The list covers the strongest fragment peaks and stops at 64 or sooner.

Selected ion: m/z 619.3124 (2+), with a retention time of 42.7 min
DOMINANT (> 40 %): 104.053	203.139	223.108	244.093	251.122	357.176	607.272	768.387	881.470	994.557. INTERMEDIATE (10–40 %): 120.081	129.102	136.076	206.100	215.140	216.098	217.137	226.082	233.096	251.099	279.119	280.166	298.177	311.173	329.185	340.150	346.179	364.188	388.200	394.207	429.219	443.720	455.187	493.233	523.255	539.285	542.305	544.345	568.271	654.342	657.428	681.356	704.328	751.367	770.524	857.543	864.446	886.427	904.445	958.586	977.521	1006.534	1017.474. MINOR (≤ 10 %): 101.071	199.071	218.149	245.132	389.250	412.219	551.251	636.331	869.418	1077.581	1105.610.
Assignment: SYIENPVTMLA
Probability correct: 99%
Other candidates: none
Chemical formula: C55H88N12O18S | Theoretical neutral mass: 1236.6060 Da | Organism: Cellulophaga lytica | Order not shown by the fragments: S1-I3, V7-T8, L10-A11
Assigned peaks:
| m/z | ion |
|---|---|
| 203.139 | y2 |
| 364.188 | b3 |
| 493.233 | b4 |
| 607.272 | b5 |
| 704.328 | b6 |
| 904.445 | b8 |
| 233.096 | b2-H2O |
| 346.179 | b3-H2O |
| 886.427 | b8-H2O |
| 1017.474 | b9-H2O |
| 223.108 | a2 |
| 280.166 | internal-PVT-H2O |
| 298.177 | internal-PVT |
| 311.173 | internal-NPV |
| 357.176 | internal-IEN |
| 412.219 | internal-NPVT |
| 429.219 | internal-PVTM |
| 542.305 | internal-PVTML |
| 104.053 | immonium M |
| 136.076 | immonium Y |

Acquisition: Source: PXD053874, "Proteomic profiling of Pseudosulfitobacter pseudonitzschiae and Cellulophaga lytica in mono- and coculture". The study's record names Cellulophaga lytica and Pseudosulfitobacter pseudonitzschiae. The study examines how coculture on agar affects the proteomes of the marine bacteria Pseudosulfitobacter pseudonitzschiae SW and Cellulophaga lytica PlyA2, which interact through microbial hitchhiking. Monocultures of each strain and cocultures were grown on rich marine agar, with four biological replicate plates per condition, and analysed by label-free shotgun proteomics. Recorded for this sample: material: cells from agar colonies; medium: RMAR agar (1.2% agar). enzyme=trypsin. MS2 spectra: HCD, acquired on Orbitrap Exploris 480.